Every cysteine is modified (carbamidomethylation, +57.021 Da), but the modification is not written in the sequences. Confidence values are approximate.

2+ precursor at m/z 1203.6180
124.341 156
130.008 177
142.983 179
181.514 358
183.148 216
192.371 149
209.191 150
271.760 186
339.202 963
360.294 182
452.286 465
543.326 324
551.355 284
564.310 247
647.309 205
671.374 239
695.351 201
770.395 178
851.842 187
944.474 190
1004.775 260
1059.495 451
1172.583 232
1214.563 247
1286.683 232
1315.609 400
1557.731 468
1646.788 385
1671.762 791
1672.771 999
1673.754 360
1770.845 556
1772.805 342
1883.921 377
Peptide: ALPLQLVNNQTMTTWMEIFR
Probability correct: 0.90
Elemental formula: C108H172N28O30S2; Monoisotopic mass: 2405.2236 Da; Share of listed intensity explained: 53%; Protein: Importin-8 (IPO8, O15397); Protein positions: 215-234; Species: Homo sapiens; Peptide ends: one end was not made by the enzyme
Ion assignments:
1672.77 → y13 isotope
339.20 → int. PLQ
1671.76 → y13
1770.85 → y14
1557.73 → y12
452.29 → int. LPLQ
1315.61 → y10
1883.92 → y15
551.36 → int. PLQLV
564.31 → y4
1214.56 → y9
695.35 → y5

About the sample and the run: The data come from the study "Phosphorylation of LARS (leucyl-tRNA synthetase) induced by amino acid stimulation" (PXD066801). Sample: Homo sapiens. Peptides were generated by digestion with trypsin. Analysis was carried out on Orbitrap Eclipse.